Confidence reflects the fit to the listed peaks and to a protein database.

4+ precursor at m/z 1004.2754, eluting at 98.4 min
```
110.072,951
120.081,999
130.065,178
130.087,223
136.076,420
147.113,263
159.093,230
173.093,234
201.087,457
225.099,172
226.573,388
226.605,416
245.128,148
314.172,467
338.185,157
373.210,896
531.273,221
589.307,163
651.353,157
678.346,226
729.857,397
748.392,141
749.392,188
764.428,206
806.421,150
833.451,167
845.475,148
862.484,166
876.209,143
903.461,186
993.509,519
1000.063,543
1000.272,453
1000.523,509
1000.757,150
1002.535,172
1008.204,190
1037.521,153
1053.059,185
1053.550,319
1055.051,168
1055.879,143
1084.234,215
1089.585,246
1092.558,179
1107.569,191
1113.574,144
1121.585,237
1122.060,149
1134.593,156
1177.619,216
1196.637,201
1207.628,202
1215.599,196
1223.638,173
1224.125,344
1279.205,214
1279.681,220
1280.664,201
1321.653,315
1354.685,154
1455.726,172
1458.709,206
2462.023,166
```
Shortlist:
* EAIISHLSWASLFLGFHTLGLYVHNDVMLAFGTPEK 0.99
Explained intensity: 59%; Bonds covered: 19 of 35; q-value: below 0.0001; Order not shown by the fragments: E1-A2, I4-H6, S8-W9, A10-L14, G15-F16, L19-V23, N25-D26, G32-T33, P34-E35
Fragment matches: 110.072 [immonium H], 120.081 [immonium F], 130.087 [y1-NH3], 136.076 [immonium Y], 147.113 [y1], 159.093 [immonium W], 173.093 [a2], 201.087 [b2], 225.099 [internal-SH], 314.172 [b3], 338.185 [internal-ISH], 373.210 [y3], 531.273 [y5], 589.307 [b11-H2O++], 651.353 [b6], 678.346 [y6], 729.857 [y13++], 749.392 [y7], 764.428 [b7], 833.451 [b8-H2O], 862.484 [y8], 993.509 [y9], 1002.535 [y18++], 1037.521 [b9], 1053.059 [y19++], 1053.550 [b19-H2O++], 1084.234 [y29+++], 1092.558 [y10], 1121.585 [y20++], 1177.619 [b11-H2O], 1223.638 [y22++], 1321.653 [y12], 1458.709 [y13]

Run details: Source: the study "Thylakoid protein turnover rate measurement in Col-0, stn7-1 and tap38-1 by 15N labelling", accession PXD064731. Source organism: Arabidopsis thaliana. Recorded for this sample: strain: Col-0; genotype: wild type; treatment: 15N metabolic labelling. The protease here was trypsin. Peptides were fragmented with HCD and the spectra were recorded on Orbitrap Exploris 240.